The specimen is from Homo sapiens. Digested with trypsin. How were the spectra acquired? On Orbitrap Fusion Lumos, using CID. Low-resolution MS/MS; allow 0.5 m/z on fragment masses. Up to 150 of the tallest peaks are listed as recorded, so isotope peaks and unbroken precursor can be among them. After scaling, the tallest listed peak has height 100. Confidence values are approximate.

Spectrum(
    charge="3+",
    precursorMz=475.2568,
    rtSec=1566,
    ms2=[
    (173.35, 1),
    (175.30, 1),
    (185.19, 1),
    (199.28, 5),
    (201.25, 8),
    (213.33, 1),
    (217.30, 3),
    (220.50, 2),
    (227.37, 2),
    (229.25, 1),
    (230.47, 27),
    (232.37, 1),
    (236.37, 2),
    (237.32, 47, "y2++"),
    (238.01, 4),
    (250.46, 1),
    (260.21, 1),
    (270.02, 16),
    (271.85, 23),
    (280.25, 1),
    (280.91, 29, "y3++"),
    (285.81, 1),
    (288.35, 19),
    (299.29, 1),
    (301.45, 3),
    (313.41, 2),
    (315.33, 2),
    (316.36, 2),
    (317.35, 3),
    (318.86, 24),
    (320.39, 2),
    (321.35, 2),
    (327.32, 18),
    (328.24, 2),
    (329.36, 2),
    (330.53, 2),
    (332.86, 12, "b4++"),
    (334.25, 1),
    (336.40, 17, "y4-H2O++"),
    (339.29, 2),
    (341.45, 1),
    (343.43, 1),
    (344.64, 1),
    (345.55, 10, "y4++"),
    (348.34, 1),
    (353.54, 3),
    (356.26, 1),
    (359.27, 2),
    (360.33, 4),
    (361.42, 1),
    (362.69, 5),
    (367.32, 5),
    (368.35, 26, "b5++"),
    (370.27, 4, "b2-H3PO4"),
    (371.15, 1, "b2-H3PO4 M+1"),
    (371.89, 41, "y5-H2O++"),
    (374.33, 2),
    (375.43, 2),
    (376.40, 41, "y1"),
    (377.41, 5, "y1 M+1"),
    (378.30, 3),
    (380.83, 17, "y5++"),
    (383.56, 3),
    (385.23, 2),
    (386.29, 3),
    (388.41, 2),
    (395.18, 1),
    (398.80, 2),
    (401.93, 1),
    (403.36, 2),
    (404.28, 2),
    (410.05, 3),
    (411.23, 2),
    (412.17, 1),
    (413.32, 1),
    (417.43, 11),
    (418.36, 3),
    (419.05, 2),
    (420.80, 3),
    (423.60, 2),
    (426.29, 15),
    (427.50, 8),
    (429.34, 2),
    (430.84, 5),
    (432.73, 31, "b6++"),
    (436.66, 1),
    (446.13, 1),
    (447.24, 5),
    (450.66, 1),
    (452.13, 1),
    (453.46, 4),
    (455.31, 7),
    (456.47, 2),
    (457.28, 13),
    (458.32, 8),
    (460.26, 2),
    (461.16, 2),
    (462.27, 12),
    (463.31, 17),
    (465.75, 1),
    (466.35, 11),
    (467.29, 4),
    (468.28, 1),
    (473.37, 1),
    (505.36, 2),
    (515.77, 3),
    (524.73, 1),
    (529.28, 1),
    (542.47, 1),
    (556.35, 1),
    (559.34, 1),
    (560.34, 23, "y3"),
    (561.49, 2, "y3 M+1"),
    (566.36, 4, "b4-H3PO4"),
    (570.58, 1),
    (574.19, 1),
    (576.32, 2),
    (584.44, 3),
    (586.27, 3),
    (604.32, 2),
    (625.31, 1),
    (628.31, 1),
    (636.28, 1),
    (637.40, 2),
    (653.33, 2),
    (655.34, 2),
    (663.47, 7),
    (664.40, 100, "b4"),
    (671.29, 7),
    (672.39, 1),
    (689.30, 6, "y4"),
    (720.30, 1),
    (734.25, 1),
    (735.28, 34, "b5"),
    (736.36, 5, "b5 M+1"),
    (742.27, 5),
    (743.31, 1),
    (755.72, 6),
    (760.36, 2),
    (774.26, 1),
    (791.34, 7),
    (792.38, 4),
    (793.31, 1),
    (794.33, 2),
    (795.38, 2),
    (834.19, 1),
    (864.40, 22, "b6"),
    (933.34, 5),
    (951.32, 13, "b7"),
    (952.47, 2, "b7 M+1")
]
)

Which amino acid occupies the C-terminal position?
K, lysine.

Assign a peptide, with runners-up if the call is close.
[TMT6plex]-AS[Phospho]PVAESPK[TMT6plex] (confidence 99%)

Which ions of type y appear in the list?
y1, y2, y3, y4 and y5.

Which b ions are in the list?
b4, b5, b6 and b7.

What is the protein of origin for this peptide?
Polyhomeotic-like protein 1 (PHC1, P78364), residues 663 to 671.